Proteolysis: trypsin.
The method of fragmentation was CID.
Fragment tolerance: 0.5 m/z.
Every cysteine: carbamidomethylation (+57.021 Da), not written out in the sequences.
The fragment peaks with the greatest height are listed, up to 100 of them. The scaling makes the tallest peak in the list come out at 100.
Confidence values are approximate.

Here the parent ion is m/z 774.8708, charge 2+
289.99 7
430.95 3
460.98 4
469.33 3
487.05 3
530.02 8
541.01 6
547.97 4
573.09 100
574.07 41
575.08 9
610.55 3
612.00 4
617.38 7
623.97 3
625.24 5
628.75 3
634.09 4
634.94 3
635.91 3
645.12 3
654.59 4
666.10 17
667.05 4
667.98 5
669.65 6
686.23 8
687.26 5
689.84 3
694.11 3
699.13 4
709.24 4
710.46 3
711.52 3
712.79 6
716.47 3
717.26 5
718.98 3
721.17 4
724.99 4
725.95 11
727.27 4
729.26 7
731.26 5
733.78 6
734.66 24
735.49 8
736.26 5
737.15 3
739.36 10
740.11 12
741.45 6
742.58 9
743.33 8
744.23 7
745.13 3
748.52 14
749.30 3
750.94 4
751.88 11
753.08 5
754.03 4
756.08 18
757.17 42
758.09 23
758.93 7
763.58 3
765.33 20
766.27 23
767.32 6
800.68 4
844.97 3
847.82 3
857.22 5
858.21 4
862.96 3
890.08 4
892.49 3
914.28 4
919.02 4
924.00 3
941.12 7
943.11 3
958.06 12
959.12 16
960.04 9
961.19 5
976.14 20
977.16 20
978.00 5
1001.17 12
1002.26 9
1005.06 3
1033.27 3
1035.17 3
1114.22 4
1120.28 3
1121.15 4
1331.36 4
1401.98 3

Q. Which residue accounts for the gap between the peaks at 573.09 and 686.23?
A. Peak-to-peak difference 113.14; matches leucine or isoleucine (L/I), residue mass 113.08.

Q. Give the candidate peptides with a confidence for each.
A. AM(ox)ESISNNIPSVDR (0.99)

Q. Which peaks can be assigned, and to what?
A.
y2: 289.99
b5-H2O: 530.02
b5: 547.97
y5: 573.09
y5 iso1: 574.07
y12(2+): 666.10
y6: 686.23
y6 iso1: 687.26
y13(2+): 739.36
y8: 914.28
b9-H2O: 958.06
b9-NH3: 959.12
b9-NH3 iso1: 960.04
b9: 976.14
y9: 1001.17
y9 iso1: 1002.26

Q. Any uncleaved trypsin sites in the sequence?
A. No.

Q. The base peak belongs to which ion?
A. m/z 573.09 corresponds to y5, i.e. the last 5 residues (PSVDR), charge 1+.

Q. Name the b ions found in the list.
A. b5 and b9.